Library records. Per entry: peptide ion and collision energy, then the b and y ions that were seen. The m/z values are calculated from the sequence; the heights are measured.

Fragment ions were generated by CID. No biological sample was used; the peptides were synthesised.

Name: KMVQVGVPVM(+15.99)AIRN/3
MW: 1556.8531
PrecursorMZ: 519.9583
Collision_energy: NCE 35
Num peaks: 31
244.138 3 b4^2
289.162 5 y2
293.673 1 b5^2
310.663 9 y5^2
322.183 4 b6^2
359.211 12 b3
360.197 3 y6^2
371.718 12 b7^2
402.246 7 y3
408.723 100 y7^2
420.244 12 b8^2
458.258 4 y8^2
469.778 52 b9^2
473.283 15 y4
487.270 30 b4
536.303 6 y10^2
543.296 15 b10^2
578.815 8 b11^2
586.338 12 b5
600.332 5 y11^2
620.318 21 y5
635.357 4 b12^2
643.360 16 b6
649.866 5 y12^2
713.407 37 b13^2
715.386 5 y13^2
719.387 3 y6
742.428 51 b7
816.440 17 y7
938.549 5 b9
972.530 2 y9

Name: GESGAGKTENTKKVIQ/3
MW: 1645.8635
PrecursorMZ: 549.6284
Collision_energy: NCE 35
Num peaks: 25
187.071 10 b2
244.166 3 y4^2
260.160 4 y2
274.103 4 b3
359.229 4 y3
402.162 3 b5
415.758 15 y7^2
459.183 16 b6
487.324 3 y4
530.803 21 y9^2
587.278 3 b7
594.851 3 y10^2
615.419 9 y5
623.362 47 y11^2
644.828 1 b13^2
658.880 31 y12^2
687.391 38 y13^2
688.326 41 b8
694.362 6 b14^2
716.466 3 y6
730.907 100 y14^2
750.904 68 b15^2
817.369 6 b9
830.509 3 y7
1060.600 1 y9

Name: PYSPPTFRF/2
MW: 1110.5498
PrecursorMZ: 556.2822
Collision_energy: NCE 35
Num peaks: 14
261.123 40 b2
322.187 1 y2
334.182 3 y5^2
348.155 47 b3
382.708 23 y6^2
426.224 10 y7^2
445.208 1 b4
469.256 1 y3
473.743 7 b8^2
570.303 7 y4
667.356 17 y5
764.409 81 y6
851.441 100 y7
1014.504 5 y8

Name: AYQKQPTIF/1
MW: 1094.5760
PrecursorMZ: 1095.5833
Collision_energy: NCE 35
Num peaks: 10
363.166 5 b3
477.271 3 y4
491.261 11 b4
605.329 7 y5
619.320 86 b5
716.373 2 b6
733.424 10 y6
817.420 5 b7
861.483 3 y7
930.504 100 b8

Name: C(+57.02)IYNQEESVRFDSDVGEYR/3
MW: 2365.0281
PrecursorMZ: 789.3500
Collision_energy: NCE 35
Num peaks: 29
274.122 5 b2
338.182 3 y2
437.185 2 b3
524.246 3 y4
551.228 2 b4
622.289 10 y10^2
623.315 11 y5
640.290 3 b10^2
671.823 2 y11^2
679.287 1 b5
715.339 10 y12^2
738.342 2 y6
771.338 20 b12^2
779.860 13 y13^2
825.374 4 y7
844.382 13 y14^2
872.368 2 b14^2
908.411 5 y15^2
921.902 2 b15^2
937.372 1 b7
940.401 2 y8
950.413 3 b16^2
965.432 24 y16^2
1014.934 1 b17^2
1046.964 100 y17^2
1087.469 3 y9
1096.465 2 b18^2
1103.506 4 y18^2
1123.472 1 b9

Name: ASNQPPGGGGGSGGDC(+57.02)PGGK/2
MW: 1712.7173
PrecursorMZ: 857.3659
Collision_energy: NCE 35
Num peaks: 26
358.208 8 y4
401.178 12 b4
498.231 3 b5
518.239 9 y5
608.754 2 y15^2
633.266 1 y6
652.305 1 b7
657.281 100 y16^2
690.288 2 y7
709.326 2 b8
721.310 4 y17^2
747.309 5 y8
766.348 2 b9
778.331 6 y18^2
823.369 2 b10
834.341 3 y9
891.362 3 y10
948.384 4 y11
967.423 2 b12
1005.405 8 y12
1062.427 5 y13
1119.448 4 y14
1196.493 7 b15
1216.501 21 y15
1313.554 72 y16
1356.523 6 b16

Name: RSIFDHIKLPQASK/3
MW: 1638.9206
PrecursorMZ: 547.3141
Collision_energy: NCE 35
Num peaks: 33
217.124 2 y4^2
234.145 6 y2
244.140 4 b2
265.650 1 y5^2
305.182 7 y3
322.192 1 y6^2
357.224 4 b3
378.693 74 b6^2
386.240 8 y7^2
433.241 11 y4
435.235 24 b7^2
442.782 19 y8^2
499.283 38 b8^2
504.293 22 b4
511.311 63 y9^2
530.293 60 y5
555.825 12 b9^2
568.825 7 y10^2
604.351 5 b10^2
619.320 100 b5
642.359 12 y11^2
643.377 51 y6
668.380 9 b11^2
698.901 6 y12^2
703.899 14 b12^2
742.417 8 y13^2
747.415 43 b13^2
756.379 89 b6
771.472 81 y7
869.463 21 b7
884.556 13 y8
997.558 3 b8
1110.642 3 b9

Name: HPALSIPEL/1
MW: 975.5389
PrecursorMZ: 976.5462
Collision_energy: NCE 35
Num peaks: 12
306.156 1 b3
358.197 38 y3
419.240 9 b4
471.281 4 y4
506.272 10 b5
558.313 1 y5
619.356 100 b6
671.397 4 y6
716.409 3 b7
742.435 14 y7
839.487 28 y8
845.452 15 b8